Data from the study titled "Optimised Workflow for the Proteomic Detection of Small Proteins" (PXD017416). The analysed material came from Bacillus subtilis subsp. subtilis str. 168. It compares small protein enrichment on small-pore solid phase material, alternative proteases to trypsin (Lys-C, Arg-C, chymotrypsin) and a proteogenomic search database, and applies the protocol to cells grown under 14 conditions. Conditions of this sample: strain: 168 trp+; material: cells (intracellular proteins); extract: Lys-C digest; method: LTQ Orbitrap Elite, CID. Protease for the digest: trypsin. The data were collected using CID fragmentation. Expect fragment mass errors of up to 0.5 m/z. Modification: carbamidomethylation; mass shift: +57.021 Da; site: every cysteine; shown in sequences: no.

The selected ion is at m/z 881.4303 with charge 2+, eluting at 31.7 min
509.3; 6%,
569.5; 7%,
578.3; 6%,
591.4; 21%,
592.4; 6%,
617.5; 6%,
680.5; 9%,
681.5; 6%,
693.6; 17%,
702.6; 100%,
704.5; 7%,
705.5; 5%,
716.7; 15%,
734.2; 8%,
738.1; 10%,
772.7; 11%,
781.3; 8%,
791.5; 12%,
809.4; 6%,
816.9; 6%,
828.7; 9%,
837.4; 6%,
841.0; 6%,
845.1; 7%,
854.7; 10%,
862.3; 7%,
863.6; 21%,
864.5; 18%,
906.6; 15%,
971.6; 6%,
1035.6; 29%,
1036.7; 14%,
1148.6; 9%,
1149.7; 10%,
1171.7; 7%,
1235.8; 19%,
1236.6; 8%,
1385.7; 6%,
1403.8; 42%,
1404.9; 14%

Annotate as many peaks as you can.
y6 (591.4) | y7 +L (704.5) | y8 +S (791.5) | y9 +D (906.6) | y10 +E (1035.6) | y11 +L (1148.6) | y12 +S (1235.8) | y14 +PA (1403.8) | y14^2+ (702.6) | y15^2+ +A (738.1) | b10 (971.6) | b12 +SL (1171.7) | y14-H2O (1385.7) | y14-H2O^2+ (693.6) | y16-H2O^2+ (772.7) | b6-H2O (509.3) | y6 isotope (592.4) | y10 isotope (1036.7) | y12 isotope (1236.6) | y14 isotope (1404.9)

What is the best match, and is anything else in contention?
EASAPASLEDSLGSQTAK
How sure: confident, 99%

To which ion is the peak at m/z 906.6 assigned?
The signal at m/z 906.6 is annotated y9: the last 9 residues (DSLGSQTAK), charge 1+.